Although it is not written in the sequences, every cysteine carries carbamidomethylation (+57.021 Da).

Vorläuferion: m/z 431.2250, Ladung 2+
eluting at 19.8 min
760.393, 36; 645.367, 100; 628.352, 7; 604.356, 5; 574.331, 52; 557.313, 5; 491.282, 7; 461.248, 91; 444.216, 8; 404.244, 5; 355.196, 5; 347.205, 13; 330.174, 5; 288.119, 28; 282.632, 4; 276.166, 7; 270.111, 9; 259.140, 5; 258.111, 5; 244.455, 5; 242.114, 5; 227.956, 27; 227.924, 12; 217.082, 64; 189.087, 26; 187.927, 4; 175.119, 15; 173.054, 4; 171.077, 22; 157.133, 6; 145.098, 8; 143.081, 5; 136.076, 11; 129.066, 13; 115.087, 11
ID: TDALNATR, probability 0.99
Mods: none
Molecular formula: C34H60N12O14
Monoisotopic mass: 860.4352 Da
Error: +0.3 ppm
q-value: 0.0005
Specificity: one end was not made by the enzyme
Annotation:
* 175.12 = y1
* 189.09 = a2
* 217.08 = b2
* 259.14 = y2-NH3
* 270.11 = b3-H2O
* 276.17 = y2
* 288.12 = b3
* 330.17 = y3-NH3
* 347.21 = y3
* 444.22 = y4-NH3
* 461.25 = y4
* 574.33 = y5
* 645.37 = y6
* 760.39 = y7

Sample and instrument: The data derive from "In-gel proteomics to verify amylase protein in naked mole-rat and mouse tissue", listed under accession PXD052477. Species listed for the study: Mus musculus and Heterocephalus glaber. The sample: extract: in-gel tryptic digest. Protein cleavage by trypsin. How were the spectra acquired? On Orbitrap Exploris 480, using HCD.